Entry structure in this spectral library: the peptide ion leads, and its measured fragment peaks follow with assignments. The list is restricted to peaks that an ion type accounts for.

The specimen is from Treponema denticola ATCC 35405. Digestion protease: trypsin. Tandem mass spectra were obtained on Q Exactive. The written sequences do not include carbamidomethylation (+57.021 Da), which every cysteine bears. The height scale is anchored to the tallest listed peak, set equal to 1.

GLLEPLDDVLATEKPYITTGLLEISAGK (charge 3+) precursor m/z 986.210
mz=129.10 int=0.71 [y1-H2O], mz=130.09 int=0.09 [y1-NH3], mz=136.08 int=0.18 [immonium Y], mz=143.12 int=0.85 [a2], mz=147.11 int=0.17 [y1]
mz=171.11 int=0.92 [b2], mz=183.15 int=0.40 [int(PL-CO)], mz=186.12 int=0.10 [y2-H2O], mz=197.13 int=0.09 [int(IT-H2O)], mz=199.18 int=0.09 [int(LL-CO)]
mz=204.13 int=0.32 [y2], mz=211.14 int=0.25 [int(PL)], mz=215.14 int=0.29 [int(IT)], mz=227.18 int=0.13 [int(LL)], mz=233.13 int=0.14 [int(PY-CO)]
mz=243.13 int=0.77 [int(LE)], mz=258.15 int=0.09 [y3-NH3], mz=261.12 int=0.24 [int(PY)], mz=272.16 int=0.11 [int(TGL)], mz=275.17 int=0.26 [y3]
mz=284.20 int=0.96 [b3], mz=326.17 int=0.49 [int(PLD)], mz=330.13 int=0.16 [int(DDV)], mz=344.15 int=0.13 [int(LDD)], mz=362.20 int=0.65 [y4]
mz=374.21 int=0.13 [int(PYI)], mz=385.25 int=0.20 [a4], mz=413.24 int=0.16 [b4], mz=441.20 int=1.00 [int(PLDD)], mz=443.21 int=0.15 [int(LDDV)]
mz=475.29 int=0.31 [y5], mz=540.27 int=0.52 [int(PLDDV)], mz=604.33 int=0.25 [y6], mz=653.35 int=0.25 [int(PLDDVL)], mz=717.41 int=0.22 [y7]
mz=887.52 int=0.24 [y9], mz=1089.61 int=0.32 [y11], mz=1202.70 int=0.12 [y12], mz=1272.70 int=0.15 [y24++], mz=1462.81 int=0.72 [y14]
mz=1590.91 int=0.14 [y15], mz=1821.00 int=0.11 [y17], mz=1892.04 int=0.10 [y18]
Match confidence: 0.99

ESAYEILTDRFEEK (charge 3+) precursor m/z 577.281
mz=120.08 int=0.18 [immonium F], mz=129.10 int=0.24 [y1-H2O], mz=130.09 int=0.13 [y1-NH3], mz=136.08 int=1.00 [immonium Y], mz=147.11 int=0.17 [y1]
mz=187.14 int=0.04 [int(LT-CO)], mz=189.09 int=0.05 [a2], mz=197.13 int=0.10 [int(LT-H2O)], mz=199.07 int=0.08 [b2-H2O], mz=199.18 int=0.12 [int(IL-CO)]
mz=207.11 int=0.16 [int(AY-CO)], mz=215.14 int=0.21 [int(LT)], mz=217.08 int=0.05 [b2], mz=227.18 int=0.05 [int(IL)], mz=235.11 int=0.08 [int(AY)]
mz=243.13 int=0.06 [int(EI)], mz=258.14 int=0.12 [y2-H2O], mz=265.12 int=0.11 [int(YE-CO)], mz=270.11 int=0.03 [b3-H2O], mz=276.16 int=0.05 [y2]
mz=293.11 int=0.17 [int(YE)], mz=364.15 int=0.04 [int(AYE)], mz=519.27 int=0.08 [y8++], mz=631.33 int=0.04 [y10-H2O++], mz=640.33 int=0.04 [y10++]
mz=708.37 int=0.06 [y5], mz=823.39 int=0.05 [y6], mz=906.43 int=0.03 [y7-H2O], mz=907.42 int=0.03 [y7-NH3], mz=924.44 int=0.22 [y7]
mz=1037.53 int=0.19 [y8], mz=1150.61 int=0.06 [y9]
Match confidence: 0.99

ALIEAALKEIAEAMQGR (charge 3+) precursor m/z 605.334
mz=157.13 int=1.00 [a2], mz=158.09 int=0.09 [y1-NH3], mz=173.09 int=0.10 [int(EA-CO)], mz=175.12 int=0.18 [y1], mz=183.08 int=0.05 [int(EA-H2O)]
mz=185.13 int=0.66 [b2], mz=199.18 int=0.12 [int(LI-CO)], mz=201.09 int=0.29 [int(EA)], mz=215.14 int=0.34 [int(IE-CO)], mz=227.18 int=0.06 [int(LI)]
mz=232.14 int=0.16 [y2], mz=242.19 int=0.15 [int(LK)], mz=243.13 int=0.33 [int(IE)], mz=254.11 int=0.09 [int(EAA-H2O)], mz=256.17 int=0.10 [int(AAL)]
mz=260.11 int=0.06 [int(MQ)], mz=272.12 int=0.39 [int(EAA)], mz=298.21 int=0.10 [b3], mz=314.17 int=0.27 [int(IEA)], mz=343.17 int=0.11 [y3-NH3]
mz=360.20 int=0.19 [y3], mz=371.23 int=0.09 [int(LKE)], mz=385.21 int=0.20 [int(IEAA)], mz=442.27 int=0.14 [int(ALKE)], mz=491.24 int=0.29 [y4]
mz=498.29 int=0.09 [b5], mz=562.28 int=0.60 [y5], mz=566.79 int=0.14 [y10++], mz=569.33 int=0.12 [b6], mz=673.31 int=0.07 [y6-H2O]
mz=682.41 int=0.06 [b7], mz=691.32 int=0.45 [y6], mz=694.37 int=0.06 [y13++], mz=749.89 int=0.06 [y14-H2O++], mz=762.36 int=0.80 [y7]
mz=875.44 int=0.54 [y8], mz=939.55 int=0.14 [b9], mz=986.47 int=0.11 [y9-H2O], mz=1004.48 int=0.83 [y9], mz=1132.58 int=0.45 [y10]
mz=1245.66 int=0.11 [y11]
Match confidence: 0.99